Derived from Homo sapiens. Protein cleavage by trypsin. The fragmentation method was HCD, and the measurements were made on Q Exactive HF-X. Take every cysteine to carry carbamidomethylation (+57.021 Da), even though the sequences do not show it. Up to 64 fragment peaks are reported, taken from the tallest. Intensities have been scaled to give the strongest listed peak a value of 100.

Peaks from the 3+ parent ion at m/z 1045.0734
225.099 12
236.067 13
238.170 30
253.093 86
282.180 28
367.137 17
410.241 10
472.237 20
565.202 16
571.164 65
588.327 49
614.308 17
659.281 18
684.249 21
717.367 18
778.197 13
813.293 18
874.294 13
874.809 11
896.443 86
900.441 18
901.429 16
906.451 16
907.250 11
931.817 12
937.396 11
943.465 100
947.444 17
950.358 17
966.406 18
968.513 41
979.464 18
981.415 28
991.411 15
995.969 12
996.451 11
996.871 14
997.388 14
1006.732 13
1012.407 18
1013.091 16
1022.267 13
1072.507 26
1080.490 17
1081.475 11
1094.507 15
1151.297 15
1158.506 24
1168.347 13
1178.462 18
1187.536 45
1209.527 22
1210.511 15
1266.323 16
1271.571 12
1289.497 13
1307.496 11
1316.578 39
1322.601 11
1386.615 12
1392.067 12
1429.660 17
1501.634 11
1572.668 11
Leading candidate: DHNS[+79.9663]EDEDEDK[+4.0251]YADDIDM[+15.9949]PGQNFDSK[+4.0251]
Confidence: near certain, 99%
PTMs: phosphorylation on S4, a SILAC label on K11, oxidation on M18 and a SILAC label on K26
Precursor mass error: +2.6 ppm
Explained intensity: 38%
Bond coverage: 16 of 25
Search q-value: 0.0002
From protein: Pre-mRNA-splicing factor SLU7 (SLU7, O95391)
Organism: Homo sapiens
Observed mass: 3132.198 Da
Order not shown by the fragments: S4-D6, K11-Y12, D17-M18, P19-Q21, N22-D24, S25-K26
Peak labels: a2 (225.099), y2 (238.170), b2 (253.093), b3 (367.137), b5-H3PO4 (565.202), y5 (614.308), int PGQNFD (659.281), b6 (778.197), b14++ (874.294), y8 (896.443), b7 (907.250), b15++ (931.817), b17-H3PO4++ (996.871), y25+++ (1006.732), p-H3PO4+++ (1012.407), b8 (1022.267), y10-CH4SO (1094.507), b9 (1151.297), y10 (1158.506), b10-H3PO4 (1168.347), b10 (1266.323), y11 (1271.571), y12 (1386.615), y24-H3PO4++ (1392.067), y13 (1501.634), y14 (1572.668)